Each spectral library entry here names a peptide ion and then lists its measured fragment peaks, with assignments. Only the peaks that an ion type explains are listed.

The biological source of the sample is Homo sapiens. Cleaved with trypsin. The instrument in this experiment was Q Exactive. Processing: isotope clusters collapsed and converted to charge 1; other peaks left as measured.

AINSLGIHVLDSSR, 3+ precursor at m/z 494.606
157.133 815 a2+
173.128 34 SL-CO internal
185.127 193 b2+
201.123 50 SL internal
202.081 78 NS internal
315.163 56 INS internal
349.181 215 y3+
464.209 108 y4+
492.264 200 y9++
548.810 190 y10++
577.292 207 y5+
640.344 87 y12-H2O++
640.825 105 y12-NH3++
676.360 315 y6+
813.419 816 y7+
983.519 284 y9+
1183.639 297 y11+
1297.676 999 y12+
Match confidence: confident, 99%

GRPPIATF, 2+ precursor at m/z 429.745
166.086 567 y1+
197.102 172 b2-NH3+
204.620 17 b4++
214.129 239 b2+
249.122 67 y2-H2O+
267.133 396 y2+
296.680 39 b6++
308.196 30 PPI internal
311.181 123 b3+
320.158 153 y3-H2O+
379.234 41 PPIA internal
493.322 501 a5+
521.317 532 b5+
564.360 501 a6+
592.354 999 b6+
627.350 35 y6-H2O+
665.408 304 a7+
675.391 275 b7-H2O+
693.402 517 b7+
Match confidence: confident, 99%